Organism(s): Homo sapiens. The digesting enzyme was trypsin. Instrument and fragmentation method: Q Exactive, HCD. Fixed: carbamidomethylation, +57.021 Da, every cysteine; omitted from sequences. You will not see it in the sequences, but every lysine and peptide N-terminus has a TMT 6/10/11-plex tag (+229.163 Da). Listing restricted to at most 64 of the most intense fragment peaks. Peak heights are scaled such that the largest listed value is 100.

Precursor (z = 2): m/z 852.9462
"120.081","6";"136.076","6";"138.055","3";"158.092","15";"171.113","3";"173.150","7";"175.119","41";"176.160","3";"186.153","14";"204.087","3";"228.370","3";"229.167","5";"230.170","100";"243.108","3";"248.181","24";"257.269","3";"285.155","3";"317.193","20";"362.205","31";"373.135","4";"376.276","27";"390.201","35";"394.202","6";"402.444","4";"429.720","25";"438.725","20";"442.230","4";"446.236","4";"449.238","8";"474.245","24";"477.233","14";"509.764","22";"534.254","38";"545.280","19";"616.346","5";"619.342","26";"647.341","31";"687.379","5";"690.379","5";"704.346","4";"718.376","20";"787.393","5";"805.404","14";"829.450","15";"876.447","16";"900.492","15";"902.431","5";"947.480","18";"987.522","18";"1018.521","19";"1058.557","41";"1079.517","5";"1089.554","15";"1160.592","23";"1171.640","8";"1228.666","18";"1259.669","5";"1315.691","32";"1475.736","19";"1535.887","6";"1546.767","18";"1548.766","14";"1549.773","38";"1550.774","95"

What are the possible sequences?
1. CSGIASAAAAAVEAAR - secure

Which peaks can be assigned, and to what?
ion	m/z
y1-NH3	158.092
internal GI	171.113
y1	175.119
tag ion	230.170
internal AAAA	285.155
y3	317.193
a1	362.205
b1	390.201
y4	446.236
a2	449.238
b2	477.233
b3	534.254
y6	616.346
a4	619.342
b4	647.341
y7	687.379
a5	690.379
b5	718.376
b6-H2O	787.393
b6	805.404
y9	829.450
b7	876.447
y10	900.492
b8	947.480
y11	987.522
b9	1018.521
y12	1058.557
b10	1089.554
b11	1160.592
y13	1171.640
y14	1228.666
b12	1259.669
y15	1315.691

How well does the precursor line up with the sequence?
Calc. m/z 852.9487, error -2.9 ppm.